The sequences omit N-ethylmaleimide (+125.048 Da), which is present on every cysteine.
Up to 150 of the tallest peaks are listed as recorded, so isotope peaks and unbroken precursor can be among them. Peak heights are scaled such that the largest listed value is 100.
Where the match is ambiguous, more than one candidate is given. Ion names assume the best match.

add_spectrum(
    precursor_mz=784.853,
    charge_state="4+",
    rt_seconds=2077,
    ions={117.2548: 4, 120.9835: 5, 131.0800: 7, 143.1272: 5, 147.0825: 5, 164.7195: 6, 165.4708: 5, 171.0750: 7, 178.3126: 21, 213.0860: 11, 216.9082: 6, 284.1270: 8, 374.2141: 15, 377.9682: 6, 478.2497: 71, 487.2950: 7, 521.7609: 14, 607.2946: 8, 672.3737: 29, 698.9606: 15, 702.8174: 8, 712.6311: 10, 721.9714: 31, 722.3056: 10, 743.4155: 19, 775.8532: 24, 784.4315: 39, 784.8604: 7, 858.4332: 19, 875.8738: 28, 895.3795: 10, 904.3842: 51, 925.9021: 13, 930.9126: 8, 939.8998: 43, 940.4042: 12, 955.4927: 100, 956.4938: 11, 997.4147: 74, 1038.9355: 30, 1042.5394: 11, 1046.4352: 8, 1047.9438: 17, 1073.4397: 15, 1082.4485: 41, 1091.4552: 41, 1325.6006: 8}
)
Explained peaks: 131.08 = a(2) | 213.09 = internal-PD | 374.21 = y(4) | 478.25 = y(10)²⁺ | 487.30 = y(5) | 521.76 = y(11)²⁺ | 672.37 = y(7) | 698.96 = b(22)³⁺ | 702.82 = b(14)²⁺ | 743.42 = y(8) | 858.43 = y(9) | 875.87 = b(18)²⁺ | 895.38 = b(19)-H2O²⁺ | 904.38 = b(19)²⁺ | 939.90 = b(20)²⁺ | 940.40 = b(20)²⁺ iso1 | 955.49 = y(10) | 956.49 = y(10) iso1 | 997.41 = b(21)²⁺ | 1038.94 = b(22)-H2O²⁺ | 1047.94 = b(22)²⁺ | 1082.45 = b(23)-H2O²⁺ | 1091.46 = b(23)²⁺
Candidates, best first:
#1 SAASTRPASSMGHYSGSDGADTSPDAGQLGAAR, probability 90%
Molecular formula: C125H198N42O51S | Calculated mass: 3135.3912 Da | Bonds covered: 12 of 32 | Neutral mass: 3135.383 Da | Stretches of unproven order: S1-Y14, S15-D18, G27-Q28, G30-R33

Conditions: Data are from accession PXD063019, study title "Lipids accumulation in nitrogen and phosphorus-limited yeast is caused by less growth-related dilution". Species listed for the study: Yarrowia lipolytica and Rhodotorula toruloides. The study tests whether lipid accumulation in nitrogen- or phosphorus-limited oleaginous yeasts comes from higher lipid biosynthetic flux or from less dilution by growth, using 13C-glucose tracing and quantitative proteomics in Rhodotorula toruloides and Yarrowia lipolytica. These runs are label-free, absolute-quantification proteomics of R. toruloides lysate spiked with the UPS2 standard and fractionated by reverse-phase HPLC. Experimental condition: strain: IFO0880; material: cells; method: label-free data-dependent acquisition, Orbitrap Fusion Lumos. Protease for the digest: trypsin. Peptides were fragmented with HCD.